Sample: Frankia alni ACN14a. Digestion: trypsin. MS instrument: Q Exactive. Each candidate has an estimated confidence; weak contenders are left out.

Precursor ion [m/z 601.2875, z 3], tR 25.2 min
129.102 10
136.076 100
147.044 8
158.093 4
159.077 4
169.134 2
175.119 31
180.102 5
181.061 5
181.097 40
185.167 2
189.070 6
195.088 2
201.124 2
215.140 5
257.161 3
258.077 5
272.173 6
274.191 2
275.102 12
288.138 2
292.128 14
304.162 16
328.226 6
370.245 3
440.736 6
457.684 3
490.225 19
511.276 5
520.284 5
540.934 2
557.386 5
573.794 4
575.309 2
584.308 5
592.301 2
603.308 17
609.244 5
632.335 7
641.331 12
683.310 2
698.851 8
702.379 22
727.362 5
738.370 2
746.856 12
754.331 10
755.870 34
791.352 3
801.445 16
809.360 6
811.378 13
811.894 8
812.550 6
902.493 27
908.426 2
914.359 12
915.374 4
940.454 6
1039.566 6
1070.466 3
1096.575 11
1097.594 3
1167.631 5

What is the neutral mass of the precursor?
Neutral mass: 1800.841 Da; formula: (m/z − 1.00728) × 3.

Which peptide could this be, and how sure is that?
YQGGN[Deamidated]NAGHTVVIGEER (fairly high, 90%) or YQGGNN[Deamidated]AGHTVVIGEER (very low, 5%)

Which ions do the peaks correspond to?
Y immonium (136.076) | y1-NH3 (158.093) | y1 (175.119) | int. GH (195.088) | int. TV (201.124) | b2-NH3 (275.102) | b2 (292.128) | y2 (304.162) | y4 (490.225) | y9-H2O^2 (511.276) | y9^2 (520.284) | y11-H2O^2 (575.309) | y11^2 (584.308) | y5 (603.308) | y12-H2O^2 (632.335) | y12^2 (641.331) | y13^2 (698.851) | y6 (702.379) | y14^2 (727.362) | y15-H2O^2 (746.856) | y15^2 (755.870) | y7 (801.445) | y16-NH3^2 (811.378) | y8 (902.493) | y9 (1039.566) | y10 (1096.575) | y11 (1167.631)

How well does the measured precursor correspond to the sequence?
Calculated m/z: 601.2870; error: +0.9 ppm.